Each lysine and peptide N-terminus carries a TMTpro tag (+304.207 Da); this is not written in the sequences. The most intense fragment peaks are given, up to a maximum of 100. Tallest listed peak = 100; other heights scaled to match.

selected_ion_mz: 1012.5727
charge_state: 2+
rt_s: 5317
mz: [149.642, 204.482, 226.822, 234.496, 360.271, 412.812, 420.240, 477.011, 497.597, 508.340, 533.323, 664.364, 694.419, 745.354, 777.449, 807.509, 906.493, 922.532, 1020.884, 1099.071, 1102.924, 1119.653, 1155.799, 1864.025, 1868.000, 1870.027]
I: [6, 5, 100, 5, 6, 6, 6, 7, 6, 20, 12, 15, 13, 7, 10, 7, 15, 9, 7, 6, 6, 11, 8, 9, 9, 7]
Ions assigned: 508.340 = y2, 694.419 = y3, 807.509 = y4, 922.532 = y5, 420.240 = b1, 533.323 = b2, 664.364 = b3, 777.449 = b4, 906.493 = b5
Proposed sequence: DIMIEPVDIWGK [99%]
Theoretical neutral mass: 2023.1309 Da | Precursor error: -0.0 ppm | Cleavages seen: 9 of 11 | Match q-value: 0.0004 | Taxon: Bdellovibrio bacteriovorus

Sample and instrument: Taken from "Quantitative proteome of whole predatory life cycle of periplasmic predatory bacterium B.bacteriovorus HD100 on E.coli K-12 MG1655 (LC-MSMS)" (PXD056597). The sample was taken from Bdellovibrio bacteriovorus HD100. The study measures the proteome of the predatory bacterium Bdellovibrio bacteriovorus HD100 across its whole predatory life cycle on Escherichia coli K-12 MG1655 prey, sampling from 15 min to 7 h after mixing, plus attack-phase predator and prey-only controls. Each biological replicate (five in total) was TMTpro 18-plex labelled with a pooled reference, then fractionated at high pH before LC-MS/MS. Protein cleavage by trypsin. Data acquired on Orbitrap Fusion Lumos.